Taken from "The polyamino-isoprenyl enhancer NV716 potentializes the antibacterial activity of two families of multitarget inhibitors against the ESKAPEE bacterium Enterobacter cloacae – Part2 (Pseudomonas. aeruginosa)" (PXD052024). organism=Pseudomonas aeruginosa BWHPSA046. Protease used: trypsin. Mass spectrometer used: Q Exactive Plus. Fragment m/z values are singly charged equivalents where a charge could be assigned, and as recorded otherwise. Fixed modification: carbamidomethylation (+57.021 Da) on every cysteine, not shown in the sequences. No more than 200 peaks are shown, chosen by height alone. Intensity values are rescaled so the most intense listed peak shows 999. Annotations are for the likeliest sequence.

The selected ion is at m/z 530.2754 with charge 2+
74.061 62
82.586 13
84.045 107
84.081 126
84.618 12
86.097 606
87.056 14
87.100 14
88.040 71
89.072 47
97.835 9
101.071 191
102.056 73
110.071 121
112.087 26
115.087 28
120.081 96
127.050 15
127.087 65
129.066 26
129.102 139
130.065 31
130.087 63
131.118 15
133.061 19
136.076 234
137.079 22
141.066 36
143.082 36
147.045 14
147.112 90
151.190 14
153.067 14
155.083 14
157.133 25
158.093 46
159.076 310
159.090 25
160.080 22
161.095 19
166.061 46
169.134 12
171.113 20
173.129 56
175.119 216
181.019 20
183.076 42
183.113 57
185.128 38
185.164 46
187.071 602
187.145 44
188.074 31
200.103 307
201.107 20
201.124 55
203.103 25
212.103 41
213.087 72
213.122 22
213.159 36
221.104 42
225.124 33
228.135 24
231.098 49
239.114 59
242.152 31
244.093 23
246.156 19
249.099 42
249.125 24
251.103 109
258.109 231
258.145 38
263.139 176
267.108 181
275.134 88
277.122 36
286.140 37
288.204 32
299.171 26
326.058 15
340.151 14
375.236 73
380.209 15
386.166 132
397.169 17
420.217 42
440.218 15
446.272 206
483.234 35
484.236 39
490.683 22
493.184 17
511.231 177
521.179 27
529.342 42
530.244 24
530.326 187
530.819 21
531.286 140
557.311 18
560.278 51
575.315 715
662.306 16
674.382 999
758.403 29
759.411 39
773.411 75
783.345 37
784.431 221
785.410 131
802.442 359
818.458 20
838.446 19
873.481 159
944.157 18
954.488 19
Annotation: y1 +R 175.119, y2 +L 288.204, y3 +S 375.236, y4 +A 446.272, y5 +E 575.315, y6 +V 674.382, y7 +Q 802.442, y8 +A 873.481, b2 +DA 187.071, b3 +A 258.109, b4 +Q 386.166, y1-17 158.093, y7-18 784.431, y7-17 785.410, a1 88.040, a2 159.076, int. AA-28 115.087, int. AA 143.082, int. SL-28 173.129, int. SL-18 183.113, int. AQ 200.103, int. SL 201.124, int. QV 228.135, int. AQV 299.171, immonium E-18 84.045, immonium L/I 86.097, immonium Q 101.071, immonium E 102.056, immonium R-17 112.087, immonium L/I+i 87.100, a2+i 160.080, b2+i 188.074, int. AQ+i 201.107
Sequences that fit:
- DAAQVEASLR: 0.99
Modified residues: none
Formula: C43H74N14O17
Precursor mass error: +0.6 ppm
Cleavages seen: 8 of 9